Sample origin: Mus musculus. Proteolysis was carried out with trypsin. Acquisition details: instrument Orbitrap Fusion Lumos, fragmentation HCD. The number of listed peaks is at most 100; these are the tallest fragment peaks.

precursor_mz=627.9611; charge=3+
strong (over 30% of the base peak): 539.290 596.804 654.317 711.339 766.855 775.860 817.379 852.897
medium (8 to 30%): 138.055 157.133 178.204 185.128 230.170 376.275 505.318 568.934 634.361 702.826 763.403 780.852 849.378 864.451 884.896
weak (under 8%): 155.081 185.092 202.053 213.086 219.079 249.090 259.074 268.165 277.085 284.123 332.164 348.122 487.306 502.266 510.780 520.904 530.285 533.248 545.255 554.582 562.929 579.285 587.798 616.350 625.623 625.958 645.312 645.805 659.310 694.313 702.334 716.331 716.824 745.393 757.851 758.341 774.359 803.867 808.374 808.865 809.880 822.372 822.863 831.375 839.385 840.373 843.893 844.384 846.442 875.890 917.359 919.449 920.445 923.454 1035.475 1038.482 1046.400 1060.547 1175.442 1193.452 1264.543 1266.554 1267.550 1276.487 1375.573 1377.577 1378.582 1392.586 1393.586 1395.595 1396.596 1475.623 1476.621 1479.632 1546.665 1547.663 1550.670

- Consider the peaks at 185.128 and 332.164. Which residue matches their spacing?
  Observed 147.036, residue mass 147.035, matched to methionine (M) with oxidation.

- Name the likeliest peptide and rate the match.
  IAM[Oxidation]ENDDGRTEEEK[TMT6plex], firm, 99%

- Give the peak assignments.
  376.275  y1
505.318  y2
634.361  y3
763.403  y4
864.451  y5
510.780  y6(2+)
539.290  y7(2+)
596.804  y8(2+)
654.317  y9(2+)
711.339  y10(2+)
775.860  y11(2+)
849.378  y12(2+)
884.896  y13(2+)
185.128  b2
332.164  b3
487.306  y2-H2O
616.350  y3-H2O
745.393  y4-H2O
846.442  y5-H2O
502.266  y6-NH3(2+)
1060.547  y7-NH3
530.285  y7-H2O(2+)
587.798  y8-H2O(2+)
645.312  y9-H2O(2+)
645.805  y9-NH3(2+)
702.334  y10-H2O(2+)
702.826  y10-NH3(2+)
766.855  y11-H2O(2+)
817.379  y12-CH4SO(2+)
840.373  y12-H2O(2+)
852.897  y13-CH4SO(2+)
875.890  y13-H2O(2+)
268.165  b3-CH4SO
157.133  a2
219.079  internal AM[Oxidation]
249.090  internal M[Oxidation]E-CO
259.074  internal M[Oxidation]E-H2O
277.085  internal M[Oxidation]E
348.122  internal AM[Oxidation]E
230.170  whole tag

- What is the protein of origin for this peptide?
  Ataxin-2-like protein (Atxn2l, Q7TQH0), residues 311 to 324.